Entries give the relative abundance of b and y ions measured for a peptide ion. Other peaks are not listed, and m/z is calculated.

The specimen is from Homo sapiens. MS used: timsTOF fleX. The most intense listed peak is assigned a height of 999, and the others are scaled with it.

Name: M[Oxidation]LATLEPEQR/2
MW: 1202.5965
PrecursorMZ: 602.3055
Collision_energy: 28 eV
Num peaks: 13
261.127 351 b2
332.164 303 b3
433.212 280 b4
529.273 452 y4
546.296 333 b5
658.315 958 y5
675.338 285 b6
771.400 452 y6
772.391 107 b7
872.447 701 y7
943.484 999 y8
1029.492 351 b9
1056.568 59 y9

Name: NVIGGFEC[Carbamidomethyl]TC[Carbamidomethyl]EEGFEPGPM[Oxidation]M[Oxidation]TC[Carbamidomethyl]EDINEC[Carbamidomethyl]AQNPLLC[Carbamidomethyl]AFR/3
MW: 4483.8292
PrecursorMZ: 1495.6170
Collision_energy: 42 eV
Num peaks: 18
322.187 951 y2
553.255 745 y4
588.314 190 b6
666.339 999 y5
717.357 951 b7
779.423 143 y6
876.476 143 y7
975.446 428 y16^2
978.435 602 b9
990.519 587 y8
1118.578 285 y9
1138.466 666 b10
1189.615 143 y10
1378.584 919 y23^2
1396.551 634 b12
1443.105 285 y24^2
1545.150 555 y26^2
1600.641 159 b14

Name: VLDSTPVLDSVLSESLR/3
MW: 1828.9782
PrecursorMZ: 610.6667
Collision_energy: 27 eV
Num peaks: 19
375.235 549 y3
415.219 662 b4
504.278 999 y4
516.266 787 b5
591.310 899 y5
613.319 699 b6
704.394 874 y6
712.388 549 b7
751.907 662 y14^2
803.462 674 y7
809.420 312 y15^2
825.472 874 b8
890.494 125 y8
940.499 150 b9
1005.521 537 y9
1027.531 587 b10
1118.605 624 y10
1126.599 537 b11
1217.674 549 y11

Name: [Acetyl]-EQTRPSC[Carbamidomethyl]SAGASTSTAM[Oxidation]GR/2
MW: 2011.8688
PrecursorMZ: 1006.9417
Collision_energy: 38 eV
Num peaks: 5
739.340 999 y7
954.431 440 y10
988.415 761 b8
1112.500 488 y12
1272.531 844 y13

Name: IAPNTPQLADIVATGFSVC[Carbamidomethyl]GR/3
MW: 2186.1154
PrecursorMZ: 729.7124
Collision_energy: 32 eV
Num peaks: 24
363.174 817 y6^2
392.171 535 y3
396.224 383 b4
491.239 444 y4
497.272 999 b5
527.261 686 y10^2
578.271 706 y5
722.383 494 b7
725.340 585 y6
782.361 626 y7
835.467 646 b8
845.933 848 y16^2
883.409 202 y8
906.504 545 b9
953.478 515 y18^2
954.446 797 y9
1002.004 91 y19^2
1021.531 868 b10
1037.523 616 y20^2
1053.515 656 y10
1134.615 383 b11
1166.599 111 y11
1233.684 484 b12
1304.721 636 b13

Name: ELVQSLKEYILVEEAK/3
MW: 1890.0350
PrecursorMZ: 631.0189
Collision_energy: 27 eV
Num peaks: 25
243.134 325 b2
347.193 560 y3
401.239 414 y7^2
470.261 407 b4
476.235 210 y4
545.793 121 b9^2
547.292 356 y9^2
557.293 375 b5
575.304 395 y5
611.340 509 y10^2
658.877 509 b11^2
667.882 477 y11^2
688.388 840 y6
711.398 267 y12^2
775.427 999 y13^2
798.472 305 b7
801.472 528 y7
824.961 375 y14^2
881.503 598 y15^2
927.515 178 b8
964.535 57 y8
1090.578 356 b9
1203.662 153 b10
1316.746 165 b11
1334.757 350 y11

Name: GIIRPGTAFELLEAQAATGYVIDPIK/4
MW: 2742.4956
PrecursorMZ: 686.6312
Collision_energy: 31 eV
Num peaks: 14
440.298 648 b4
457.266 626 b9^2
521.788 933 b10^2
578.330 999 b11^2
585.361 659 y5
684.429 527 y6
766.457 132 b8
847.492 209 y7
904.514 505 y8
913.525 505 b9
1005.562 99 y9
1042.568 450 b10
1147.636 494 y11
1155.652 209 b11

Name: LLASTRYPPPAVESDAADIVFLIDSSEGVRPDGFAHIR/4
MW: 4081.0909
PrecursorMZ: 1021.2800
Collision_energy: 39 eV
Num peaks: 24
451.758 396 b8^2
584.330 999 b11^2
633.864 405 b12^2
642.393 363 b6
799.415 438 b15^2
805.457 305 b7
821.900 512 y15^2
870.452 495 b17^2
878.442 495 y16^2
902.509 429 b8
927.965 388 b18^2
984.507 438 b19^2
999.562 363 b9
1034.042 396 b20^2
1058.053 495 y19^2
1164.118 421 b22^2
1167.652 429 b11
1172.108 91 y21^2
1207.627 570 y22^2
1220.660 272 b23^2
1243.145 611 y23^2
1408.696 74 y26^2
1542.275 545 y29^2
1590.802 83 y30^2